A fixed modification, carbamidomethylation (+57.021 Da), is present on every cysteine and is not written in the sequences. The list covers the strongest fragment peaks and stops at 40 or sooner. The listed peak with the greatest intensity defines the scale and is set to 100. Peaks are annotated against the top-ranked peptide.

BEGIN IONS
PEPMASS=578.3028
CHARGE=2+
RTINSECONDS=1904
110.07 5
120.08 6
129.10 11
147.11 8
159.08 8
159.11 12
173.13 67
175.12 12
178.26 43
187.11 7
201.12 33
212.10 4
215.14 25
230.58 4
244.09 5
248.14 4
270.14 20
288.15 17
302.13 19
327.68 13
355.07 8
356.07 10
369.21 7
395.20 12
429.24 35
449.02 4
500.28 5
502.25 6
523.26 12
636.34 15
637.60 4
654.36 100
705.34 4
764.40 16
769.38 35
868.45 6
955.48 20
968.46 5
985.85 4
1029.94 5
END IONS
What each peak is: 147.11 y1 | 429.24 y4 | 500.28 y5 | 654.36 y7 | 327.68 y7^2+ | 769.38 y8 | 868.45 y9 | 955.48 y10 | 201.12 b2 | 288.15 b3 | 502.25 b5 | 129.10 y1-H2O | 270.14 b3-H2O | 369.21 b4-H2O | 173.13 a2 | 159.11 internal SV-CO | 187.11 internal SV | 212.10 internal PN | 302.13 internal SVD
Call: SLSVDPGAPNAK, 99%
Mods: none
Calculated monoisotopic mass: 1154.5932 Da
Precursor mass error: -1.8 ppm
Backbone bonds with an ion: 7 of 11
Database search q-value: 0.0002
Measured neutral mass: 1154.591 Da

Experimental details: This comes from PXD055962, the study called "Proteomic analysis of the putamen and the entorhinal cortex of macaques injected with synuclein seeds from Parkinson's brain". Proteins were proteolysed with trypsin. Fragmentation: HCD; instrument: Orbitrap Fusion Lumos.